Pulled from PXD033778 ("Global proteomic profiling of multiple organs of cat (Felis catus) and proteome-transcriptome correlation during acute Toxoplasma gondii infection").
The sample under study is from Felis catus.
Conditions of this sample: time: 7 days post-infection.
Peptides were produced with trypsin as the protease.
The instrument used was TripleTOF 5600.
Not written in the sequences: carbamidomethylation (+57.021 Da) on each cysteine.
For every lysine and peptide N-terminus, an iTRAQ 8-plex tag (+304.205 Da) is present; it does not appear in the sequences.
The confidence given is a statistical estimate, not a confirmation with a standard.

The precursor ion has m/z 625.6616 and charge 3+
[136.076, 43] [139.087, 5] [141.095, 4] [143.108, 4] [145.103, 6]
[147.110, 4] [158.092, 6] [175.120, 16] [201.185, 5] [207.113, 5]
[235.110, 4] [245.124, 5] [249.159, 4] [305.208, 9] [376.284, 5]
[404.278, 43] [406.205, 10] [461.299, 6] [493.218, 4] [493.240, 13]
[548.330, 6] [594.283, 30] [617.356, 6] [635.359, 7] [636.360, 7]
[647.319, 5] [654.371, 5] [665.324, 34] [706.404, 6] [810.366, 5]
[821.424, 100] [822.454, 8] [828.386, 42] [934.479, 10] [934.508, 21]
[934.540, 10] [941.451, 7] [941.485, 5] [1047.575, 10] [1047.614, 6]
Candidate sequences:
1. VGSSADILYATSGSSR (very strong)
Modified residues: only the fixed ones | Chemical formula: C72[13C]7H131N22[15N]O29 | Mass error: -3.1 ppm | Share of listed intensity explained: 81% | Precursor neutral mass: 1873.963 Da | Order not shown by the fragments: G13-S15
Annotation: 136.076 (Y immonium), 158.092 (y1-NH3), 175.120 (y1), 207.113 (YA-CO internal), 235.110 (YA internal), 245.124 (y2-NH3), 376.284 (a1), 404.278 (b1), 406.205 (y4), 461.299 (b2), 493.240 (y5), 548.330 (b3), 594.283 (y6), 617.356 (b4-H2O), 635.359 (b4), 647.319 (y7-H2O), 665.324 (y7), 706.404 (b5), 810.366 (y8-H2O), 821.424 (b6), 828.386 (y8), 934.508 (b7), 941.485 (y9), 1047.614 (b8)